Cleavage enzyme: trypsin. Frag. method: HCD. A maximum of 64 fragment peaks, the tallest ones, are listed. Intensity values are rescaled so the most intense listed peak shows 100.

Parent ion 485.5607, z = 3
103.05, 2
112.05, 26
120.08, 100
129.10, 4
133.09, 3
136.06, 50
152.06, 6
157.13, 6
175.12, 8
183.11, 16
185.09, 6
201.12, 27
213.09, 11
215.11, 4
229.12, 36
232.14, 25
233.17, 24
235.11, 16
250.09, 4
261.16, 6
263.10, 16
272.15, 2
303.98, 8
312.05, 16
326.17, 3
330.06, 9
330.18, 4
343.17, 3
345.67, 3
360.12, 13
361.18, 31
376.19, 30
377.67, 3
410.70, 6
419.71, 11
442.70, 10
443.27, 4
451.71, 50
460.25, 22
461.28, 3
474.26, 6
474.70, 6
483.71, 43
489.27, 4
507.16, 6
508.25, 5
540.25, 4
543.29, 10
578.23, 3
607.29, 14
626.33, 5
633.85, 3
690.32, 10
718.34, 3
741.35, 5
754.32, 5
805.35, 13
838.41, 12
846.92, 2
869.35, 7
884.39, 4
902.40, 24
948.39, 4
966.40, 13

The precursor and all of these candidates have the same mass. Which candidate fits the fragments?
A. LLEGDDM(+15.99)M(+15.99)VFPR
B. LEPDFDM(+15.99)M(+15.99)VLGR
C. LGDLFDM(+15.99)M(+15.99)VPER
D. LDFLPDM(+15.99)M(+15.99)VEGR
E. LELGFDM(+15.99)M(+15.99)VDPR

Pick D, LDFLPDM(+15.99)M(+15.99)VEGR. Tally of matched b and y ions: 1 for A, 2 for B, 1 for C, 14 for D and 1 for E.

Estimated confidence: 0.99
Fragment annotation: 175.12 [y1], 232.14 [y2], 361.18 [y3], 460.25 [y4], 607.29 [y5], 754.32 [y6], 377.67 [y6²⁺], 869.35 [y7], 966.40 [y8], 483.71 [y8²⁺], 540.25 [y9²⁺], 229.12 [b2], 376.19 [b3], 489.27 [b4], 215.11 [y2-NH3], 343.17 [y3-H2O], 543.29 [y5-CH4SO], 690.32 [y6-CH4SO], 345.67 [y6-CH4SO²⁺], 805.35 [y7-CH4SO], 902.40 [y8-CH4SO], 948.39 [y8-H2O], 451.71 [y8-CH4SO²⁺], 474.70 [y8-H2O²⁺], 508.25 [y9-CH4SO²⁺], 201.12 [a2], 461.28 [a4], 185.09 [int PD-CO], 213.09 [int PD], 233.17 [int FL-CO], 235.11 [int DF-CO], 261.16 [int FL], 263.10 [int DF], 326.17 [int LPD], 360.12 [int PDM(+15.99)], 507.16 [int PDM(+15.99)M(+15.99)], 120.08 [Imm-F]